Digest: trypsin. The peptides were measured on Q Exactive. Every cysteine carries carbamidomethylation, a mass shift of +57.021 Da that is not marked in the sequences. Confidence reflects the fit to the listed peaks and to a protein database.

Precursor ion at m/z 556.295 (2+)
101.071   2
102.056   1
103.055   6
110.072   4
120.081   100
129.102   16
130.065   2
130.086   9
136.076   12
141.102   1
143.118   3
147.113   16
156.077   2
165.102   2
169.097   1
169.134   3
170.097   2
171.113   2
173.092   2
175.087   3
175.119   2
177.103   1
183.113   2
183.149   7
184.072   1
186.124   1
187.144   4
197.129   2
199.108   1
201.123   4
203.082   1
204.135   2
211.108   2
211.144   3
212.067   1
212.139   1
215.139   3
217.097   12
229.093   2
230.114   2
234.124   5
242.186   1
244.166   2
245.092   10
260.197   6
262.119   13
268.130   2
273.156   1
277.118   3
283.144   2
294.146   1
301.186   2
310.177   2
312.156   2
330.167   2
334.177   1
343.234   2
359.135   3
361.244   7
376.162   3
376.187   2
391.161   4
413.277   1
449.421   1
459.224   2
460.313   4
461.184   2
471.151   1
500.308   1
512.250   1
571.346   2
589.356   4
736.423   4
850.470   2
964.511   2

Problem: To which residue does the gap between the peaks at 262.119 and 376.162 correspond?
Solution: The match is asparagine (N): gap 114.043, residue mass 114.043.

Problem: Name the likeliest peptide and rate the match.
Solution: FNNFEVTIK, secure, 99%

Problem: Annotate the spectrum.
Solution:
ion	m/z
immonium F	120.08
y1	147.11
y1-H2O	129.10
b2	262.12
b2-NH3	245.09
y1-NH3	130.09
y3	361.24
y2	260.20
a2	234.12
y4	460.31
y5	589.36
int NFE	391.16
y6	736.42
int TI-CO	187.14
int VT	201.12
int FE	277.12
b3	376.16
b3-NH3	359.14
int TI	215.14
y3-H2O	343.23
y7	850.47
int EVT-H2O	312.16
int NN	229.09
int FEV	376.19
int EVT	330.17
int TI-H2O	197.13
int VT-H2O	183.11
y5-H2O	571.35
y8	964.51
y2-H2O	242.19
immonium E	102.06